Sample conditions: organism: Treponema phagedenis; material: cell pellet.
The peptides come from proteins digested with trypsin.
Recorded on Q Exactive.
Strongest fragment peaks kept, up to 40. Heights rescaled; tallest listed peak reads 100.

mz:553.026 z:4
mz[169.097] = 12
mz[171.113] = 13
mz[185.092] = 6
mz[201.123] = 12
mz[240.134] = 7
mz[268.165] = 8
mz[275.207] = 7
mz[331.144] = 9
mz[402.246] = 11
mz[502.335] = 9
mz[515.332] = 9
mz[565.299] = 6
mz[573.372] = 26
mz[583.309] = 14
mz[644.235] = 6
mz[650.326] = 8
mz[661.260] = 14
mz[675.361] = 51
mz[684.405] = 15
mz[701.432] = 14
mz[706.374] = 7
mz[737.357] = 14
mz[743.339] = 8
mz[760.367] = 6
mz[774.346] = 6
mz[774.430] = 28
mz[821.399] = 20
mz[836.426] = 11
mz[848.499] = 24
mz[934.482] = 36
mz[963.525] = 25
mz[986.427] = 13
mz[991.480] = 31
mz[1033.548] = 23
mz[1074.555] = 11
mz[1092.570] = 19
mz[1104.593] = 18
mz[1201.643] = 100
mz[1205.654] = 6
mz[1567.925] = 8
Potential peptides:
1. ETIKEC(+57.02)QDLEDFQANLKK: 0.90
Mods: carbamidomethylation on C6
Formula: C94H153N25O34S
Calculated monoisotopic mass: 2208.0732 Da
Intensity explained: 28%
Bonds covered: 8 of 17
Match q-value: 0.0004
Order not shown by the fragments: E1-D8, N15-L16
Fragment ions:
ion	m/z
y2	275.21
y4	502.34
y5	573.37
b5-H2O	583.31
y6-NH3	684.41
y6	701.43
b6-H2O	743.34
y7	848.50
y8	963.53
b8-H2O	986.43
y9-H2O	1074.56
y9	1092.57
y10	1205.65